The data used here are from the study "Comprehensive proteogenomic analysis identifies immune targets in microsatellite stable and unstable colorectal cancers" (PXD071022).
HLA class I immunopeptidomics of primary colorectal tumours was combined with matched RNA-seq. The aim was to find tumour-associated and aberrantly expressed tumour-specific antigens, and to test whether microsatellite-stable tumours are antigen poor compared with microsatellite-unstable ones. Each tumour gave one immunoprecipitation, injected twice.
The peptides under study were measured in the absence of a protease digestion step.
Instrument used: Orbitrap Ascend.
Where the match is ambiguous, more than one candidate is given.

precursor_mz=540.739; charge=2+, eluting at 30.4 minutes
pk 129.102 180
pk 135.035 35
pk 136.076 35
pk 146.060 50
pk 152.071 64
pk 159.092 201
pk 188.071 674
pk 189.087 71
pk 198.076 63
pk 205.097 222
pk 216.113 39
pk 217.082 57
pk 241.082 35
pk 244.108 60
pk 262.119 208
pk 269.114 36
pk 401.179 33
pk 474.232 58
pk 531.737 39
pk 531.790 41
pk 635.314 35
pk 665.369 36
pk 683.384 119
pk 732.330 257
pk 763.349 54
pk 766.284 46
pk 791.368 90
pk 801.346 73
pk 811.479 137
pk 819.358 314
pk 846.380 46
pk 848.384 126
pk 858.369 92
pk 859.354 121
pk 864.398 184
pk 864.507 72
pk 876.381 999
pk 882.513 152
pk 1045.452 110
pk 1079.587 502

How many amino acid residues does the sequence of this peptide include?
It has 10 residues.

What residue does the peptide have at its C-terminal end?
Tryptophan, written W.

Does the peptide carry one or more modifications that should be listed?
None to report.

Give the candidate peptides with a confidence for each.
* DTTRSGNSGW, probability 99%

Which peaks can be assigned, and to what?
159.092 [imm W], 189.087 [a2], 205.097 [y1], 217.082 [b2], 244.108 [y2-H2O], 262.119 [y2], 401.179 [b8-H2O++], 474.232 [b4], 531.737 [precursor-H2O++], 732.330 [b7], 763.349 [y7], 791.368 [a8], 801.346 [b8-H2O], 819.358 [b8], 846.380 [y8-H2O], 848.384 [a9], 858.369 [b9-H2O], 859.354 [b9-NH3], 864.398 [y8], 876.381 [b9]

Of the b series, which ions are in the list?
b2, b4, b7, b8 and b9.